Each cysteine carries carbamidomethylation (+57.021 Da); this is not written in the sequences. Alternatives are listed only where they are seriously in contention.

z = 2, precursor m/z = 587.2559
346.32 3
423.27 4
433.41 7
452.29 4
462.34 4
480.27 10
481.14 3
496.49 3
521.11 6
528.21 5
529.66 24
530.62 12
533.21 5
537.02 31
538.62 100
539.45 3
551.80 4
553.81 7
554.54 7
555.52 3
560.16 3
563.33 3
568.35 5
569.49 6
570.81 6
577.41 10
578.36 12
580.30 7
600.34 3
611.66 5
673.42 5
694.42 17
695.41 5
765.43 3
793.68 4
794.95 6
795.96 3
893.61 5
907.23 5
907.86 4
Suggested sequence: S[+79.9663]VNVNFSGNR, 99%
Molecular formula: C45H73N16O19P | Precursor error: -0.3 ppm | Matched intensity: 52% | Bonds covered: 4 of 9 | Neutral mass: 1172.497 Da | Stretches of unproven order: S1-V4, G8-R10
Assignments: 346.32 [y3] | 433.41 [y4] | 452.29 [a4] | 462.34 [b4-H2O] | 480.27 [b4] | 481.14 [b4 13C] | 496.49 [b5-H3PO4] | 538.62 [parent-H3PO4++] | 563.33 [y5-NH3] | 577.41 [b5-NH3] | 578.36 [parent-H2O++] | 580.30 [y5] | 694.42 [y6] | 695.41 [y6 13C]

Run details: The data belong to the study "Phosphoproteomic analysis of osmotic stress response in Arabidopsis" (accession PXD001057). Species: Arabidopsis thaliana. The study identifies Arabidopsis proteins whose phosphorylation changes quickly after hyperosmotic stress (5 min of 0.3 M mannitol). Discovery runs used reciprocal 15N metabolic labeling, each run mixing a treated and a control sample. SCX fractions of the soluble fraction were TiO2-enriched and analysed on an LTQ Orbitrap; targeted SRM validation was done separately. Sample details: strain: Columbia-0; genotype: wild type; time: 10 d growth, 5 min treatment; medium: modified Murashige and Skoog liquid medium with 1% sucrose; extract: soluble fraction, phosphopeptides enriched by TiO2; fraction: SCX fraction 5. Acquisition was done on LTQ Orbitrap. Fragment m/z values are accurate only to about 0.5.